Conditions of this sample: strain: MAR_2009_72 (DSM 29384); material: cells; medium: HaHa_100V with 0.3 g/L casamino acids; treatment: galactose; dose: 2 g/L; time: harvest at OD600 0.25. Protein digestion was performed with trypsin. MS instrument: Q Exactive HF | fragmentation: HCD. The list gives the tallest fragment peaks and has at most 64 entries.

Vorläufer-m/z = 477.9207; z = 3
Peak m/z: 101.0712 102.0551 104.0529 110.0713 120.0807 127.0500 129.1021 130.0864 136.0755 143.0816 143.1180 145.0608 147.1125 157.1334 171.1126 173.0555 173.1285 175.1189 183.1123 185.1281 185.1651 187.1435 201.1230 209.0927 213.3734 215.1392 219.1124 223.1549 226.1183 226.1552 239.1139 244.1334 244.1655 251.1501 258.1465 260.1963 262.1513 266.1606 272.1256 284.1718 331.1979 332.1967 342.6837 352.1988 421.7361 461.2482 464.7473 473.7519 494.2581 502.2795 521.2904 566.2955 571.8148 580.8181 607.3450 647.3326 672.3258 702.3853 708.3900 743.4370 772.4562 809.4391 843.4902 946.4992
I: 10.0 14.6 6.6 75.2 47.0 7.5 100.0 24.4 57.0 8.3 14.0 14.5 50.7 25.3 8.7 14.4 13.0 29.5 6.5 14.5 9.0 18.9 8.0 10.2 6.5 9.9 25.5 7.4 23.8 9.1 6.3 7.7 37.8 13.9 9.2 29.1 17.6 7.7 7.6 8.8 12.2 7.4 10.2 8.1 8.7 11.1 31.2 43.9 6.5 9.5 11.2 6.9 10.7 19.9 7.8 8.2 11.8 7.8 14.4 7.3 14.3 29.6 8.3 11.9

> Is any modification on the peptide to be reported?
No.

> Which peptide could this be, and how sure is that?
DGVTLHTTIYSPK
Estimated confidence: firm

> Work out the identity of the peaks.
129.1021 [y1-H2O] | 110.0713 [Imm-H] | 136.0755 [Imm-Y] | 147.1125 [y1] | 473.7519 [y8²⁺] | 244.1655 [y2] | 464.7473 [y8-H2O²⁺] | 809.4391 [y7] | 130.0864 [y1-NH3] | 580.8181 [y10²⁺] | 187.1435 [internal-TL-CO] | 145.0608 [a2] | 708.3900 [y6] | 173.0555 [b2] | 251.1501 [internal-LH] | 173.1285 [internal-VT-CO] | 331.1979 [y3] | 946.4992 [y8] | 521.2904 [y9-H2O²⁺] | 571.8148 [y10-H2O²⁺] | 215.1392 [internal-TL] | 258.1465 [internal-GVT] | 226.1552 [y2-H2O] | 352.1988 [internal-TLH] | 201.1230 [internal-VT] | 607.3450 [y5] | 272.1256 [b3] | 223.1549 [internal-LH-CO] | 494.2581 [y4] | 183.1123 [internal-VT-H2O] | 239.1139 [internal-HT]

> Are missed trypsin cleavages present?
None present.

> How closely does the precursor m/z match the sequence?
Calculation gives m/z 477.9208, hence an error of -0.2 ppm.